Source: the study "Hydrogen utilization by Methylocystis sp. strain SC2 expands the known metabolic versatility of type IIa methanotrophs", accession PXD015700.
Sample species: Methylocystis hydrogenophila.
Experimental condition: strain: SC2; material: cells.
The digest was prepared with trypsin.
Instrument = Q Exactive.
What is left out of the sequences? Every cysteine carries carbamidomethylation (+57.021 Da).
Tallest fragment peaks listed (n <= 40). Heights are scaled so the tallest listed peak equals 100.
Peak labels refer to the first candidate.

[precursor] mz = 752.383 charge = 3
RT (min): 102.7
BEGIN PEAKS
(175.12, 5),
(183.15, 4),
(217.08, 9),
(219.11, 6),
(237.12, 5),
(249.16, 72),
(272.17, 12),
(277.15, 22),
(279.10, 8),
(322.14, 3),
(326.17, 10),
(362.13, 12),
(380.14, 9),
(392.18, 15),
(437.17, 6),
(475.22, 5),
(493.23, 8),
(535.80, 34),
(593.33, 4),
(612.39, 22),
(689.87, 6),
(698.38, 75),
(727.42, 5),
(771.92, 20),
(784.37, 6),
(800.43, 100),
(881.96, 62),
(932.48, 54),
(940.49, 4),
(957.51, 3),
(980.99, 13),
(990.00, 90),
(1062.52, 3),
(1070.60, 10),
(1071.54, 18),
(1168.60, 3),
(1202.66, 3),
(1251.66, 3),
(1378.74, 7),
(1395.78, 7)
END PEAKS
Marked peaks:
* 175.12 = y1+
* 272.17 = y2+
* 612.39 = y5+
* 727.42 = y6+
* 957.51 = y8+
* 1070.60 = y9+
* 535.80 = y9++
* 698.38 = y12++
* 771.92 = y13++
* 800.43 = y14++
* 881.96 = y15++
* 932.48 = y16++
* 990.00 = y17++
* 1071.54 = y18++
* 277.15 = b2+
* 392.18 = b3+
* 493.23 = b4+
* 940.49 = y8-NH3+
* 1168.60 = y10-NH3+
* 1378.74 = y12-NH3+
* 689.87 = y12-NH3++
* 980.99 = y17-H2O++
* 1062.52 = y18-H2O++
* 475.22 = b4-H2O+
* 249.16 = a2+
* 217.08 = int. DT
* 279.10 = int. YD
* 322.14 = int. TYG
* 326.17 = int. PLD
* 362.13 = int. YDT-H2O
* 380.14 = int. YDT
* 437.17 = int. DTYG
Putative IDs:
#1 LYDTYGFPLDLTEDALRPR | 99%
Theoretical neutral mass: 2254.1270 Da | Share of listed intensity explained: 95% | Backbone bonds with an ion: 13 of 18 | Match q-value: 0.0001 | From protein: Alanine--tRNA ligase (alaS, A0A3G8M7W0)